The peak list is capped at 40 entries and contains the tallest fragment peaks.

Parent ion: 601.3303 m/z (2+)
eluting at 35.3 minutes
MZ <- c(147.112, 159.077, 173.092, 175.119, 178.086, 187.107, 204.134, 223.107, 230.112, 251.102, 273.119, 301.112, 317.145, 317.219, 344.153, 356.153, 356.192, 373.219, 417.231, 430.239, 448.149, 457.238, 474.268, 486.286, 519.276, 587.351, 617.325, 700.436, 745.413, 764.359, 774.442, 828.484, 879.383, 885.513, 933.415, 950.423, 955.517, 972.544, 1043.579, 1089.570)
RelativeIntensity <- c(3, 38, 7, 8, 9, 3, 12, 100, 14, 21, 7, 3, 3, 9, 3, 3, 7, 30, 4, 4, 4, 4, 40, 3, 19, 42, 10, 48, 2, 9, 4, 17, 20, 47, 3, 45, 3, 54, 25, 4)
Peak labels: 159.08 (b2), 175.12 (y1), 230.11 (b3), 273.12 (int. SGQ), 317.15 (b4), 344.15 (int. ASGQ), 356.15 (b5-18), 356.19 (y3-17), 373.22 (y3), 457.24 (y4-17), 474.27 (y4), 587.35 (y5), 700.44 (y6), 828.48 (y7), 885.51 (y8), 955.52 (y9-17), 972.54 (y9), 1043.58 (y10)
Proposed peptide: SAASGQLLTPTR
How sure: 99%
Lower-ranked matches: none
Calculated mass: 1200.6463 Da | Mass error: -0.2 ppm | Matched intensity: 57% | Backbone bonds with an ion: 9 of 11 | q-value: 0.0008 | Measured neutral mass: 1200.646 Da | Peptide ends: one end was not made by the enzyme | Residues the ladder does not order: S1-A2, P10-T11

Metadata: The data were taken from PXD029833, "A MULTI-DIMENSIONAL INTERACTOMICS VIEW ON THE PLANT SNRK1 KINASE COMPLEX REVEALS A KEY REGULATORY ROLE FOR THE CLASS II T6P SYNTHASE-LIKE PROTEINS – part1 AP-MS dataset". Organism of origin: Arabidopsis thaliana. Enzyme: trypsin.